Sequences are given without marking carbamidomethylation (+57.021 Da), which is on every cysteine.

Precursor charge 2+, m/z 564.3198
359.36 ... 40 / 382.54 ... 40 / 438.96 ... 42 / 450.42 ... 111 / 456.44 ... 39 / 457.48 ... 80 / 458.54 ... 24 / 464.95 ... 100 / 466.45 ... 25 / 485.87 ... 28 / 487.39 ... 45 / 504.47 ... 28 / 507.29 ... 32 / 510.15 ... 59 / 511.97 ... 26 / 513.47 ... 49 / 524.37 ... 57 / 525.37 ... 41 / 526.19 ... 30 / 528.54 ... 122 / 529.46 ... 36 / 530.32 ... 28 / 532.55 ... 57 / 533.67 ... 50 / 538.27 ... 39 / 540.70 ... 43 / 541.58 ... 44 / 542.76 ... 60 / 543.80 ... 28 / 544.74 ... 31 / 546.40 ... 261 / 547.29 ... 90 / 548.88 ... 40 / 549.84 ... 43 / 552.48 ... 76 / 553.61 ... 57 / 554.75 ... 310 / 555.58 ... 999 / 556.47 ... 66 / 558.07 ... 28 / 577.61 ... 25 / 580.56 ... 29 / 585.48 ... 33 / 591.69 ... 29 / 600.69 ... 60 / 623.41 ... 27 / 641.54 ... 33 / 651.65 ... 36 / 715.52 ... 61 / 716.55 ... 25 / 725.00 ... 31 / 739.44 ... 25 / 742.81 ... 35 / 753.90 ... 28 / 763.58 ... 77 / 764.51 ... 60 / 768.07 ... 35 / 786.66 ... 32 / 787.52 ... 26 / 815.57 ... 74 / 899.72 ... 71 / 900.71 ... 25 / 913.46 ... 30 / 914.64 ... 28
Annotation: 359.36 [y3 +PDK], 487.39 [y4 +K], 715.52 [y6 +DL], 786.66 [y7 +A], 899.72 [y8 +L], 450.42 [y8^2], 528.54 [b5], 641.54 [b6 +L], 555.58 [precursor-H2O^2], 529.46 [b5 13C], 716.55 [y6 13C], 900.71 [y8 13C]
Sequence: EVLADLKPDK [secure]
PTMs: none
Molecular formula: C50H86N12O17
Calculated mass: 1126.6234 Da
Intensity explained: 37%
Cleavages seen: 6 of 9
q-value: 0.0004
Order not shown by the fragments: E1-V2, P8-K10

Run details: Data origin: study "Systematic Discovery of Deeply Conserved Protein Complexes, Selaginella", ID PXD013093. Sample from Selaginella moellendorffii. Recorded for this sample: run type: fraction series; material: green tissue; extract: native protein extract, size exclusion chromatography; fraction: SEC fraction 30. Protease used: trypsin. Spectra from Orbitrap Fusion Lumos. MS2 resolution: low (0.5 m/z tolerance).